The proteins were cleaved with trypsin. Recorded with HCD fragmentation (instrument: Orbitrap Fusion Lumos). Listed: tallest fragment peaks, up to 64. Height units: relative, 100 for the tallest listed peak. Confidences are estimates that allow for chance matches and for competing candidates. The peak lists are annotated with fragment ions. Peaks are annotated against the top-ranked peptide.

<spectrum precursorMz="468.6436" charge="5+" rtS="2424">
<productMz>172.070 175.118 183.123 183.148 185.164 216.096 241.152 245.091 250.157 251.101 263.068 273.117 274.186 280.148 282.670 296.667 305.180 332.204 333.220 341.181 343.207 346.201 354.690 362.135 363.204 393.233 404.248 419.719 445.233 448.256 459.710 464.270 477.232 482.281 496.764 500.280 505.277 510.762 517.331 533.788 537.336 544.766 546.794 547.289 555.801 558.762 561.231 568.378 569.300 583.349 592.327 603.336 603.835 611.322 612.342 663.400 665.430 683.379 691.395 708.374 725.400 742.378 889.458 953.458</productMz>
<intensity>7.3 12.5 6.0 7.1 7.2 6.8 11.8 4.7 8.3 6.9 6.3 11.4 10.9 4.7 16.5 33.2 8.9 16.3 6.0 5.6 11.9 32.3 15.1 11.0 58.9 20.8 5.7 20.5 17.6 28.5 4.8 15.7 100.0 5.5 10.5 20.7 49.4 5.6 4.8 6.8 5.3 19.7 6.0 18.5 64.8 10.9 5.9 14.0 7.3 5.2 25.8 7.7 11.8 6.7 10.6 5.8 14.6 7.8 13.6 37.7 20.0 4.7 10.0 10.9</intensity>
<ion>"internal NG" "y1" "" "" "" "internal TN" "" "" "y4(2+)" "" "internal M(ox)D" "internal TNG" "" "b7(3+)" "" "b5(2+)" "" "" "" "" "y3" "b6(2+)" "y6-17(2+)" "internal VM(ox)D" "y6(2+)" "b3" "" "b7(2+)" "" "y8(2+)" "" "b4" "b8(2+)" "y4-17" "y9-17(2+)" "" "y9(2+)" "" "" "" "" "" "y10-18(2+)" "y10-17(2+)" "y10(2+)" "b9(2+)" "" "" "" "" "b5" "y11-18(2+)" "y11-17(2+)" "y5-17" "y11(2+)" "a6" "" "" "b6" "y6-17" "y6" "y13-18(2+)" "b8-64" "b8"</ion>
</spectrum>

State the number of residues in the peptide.
Number of residues: 20.

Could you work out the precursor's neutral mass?
Neutral mass = 5 × (m/z − 1.00728) = 2338.182 Da.

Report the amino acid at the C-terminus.
The residue is arginine (R).

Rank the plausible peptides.
#1 RVHAQVM(ox)DYLTNGIPERPAR - almost certain, 99%

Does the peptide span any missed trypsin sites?
Missed cleavages: 1; C-terminal to R1.

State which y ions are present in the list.
y1, y3, y4, y6, y8, y9, y10 and y11.

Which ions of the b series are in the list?
b3, b4, b5, b6, b7, b8 and b9.

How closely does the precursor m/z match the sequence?
Theoretical m/z 468.6466; mass error -6.3 ppm.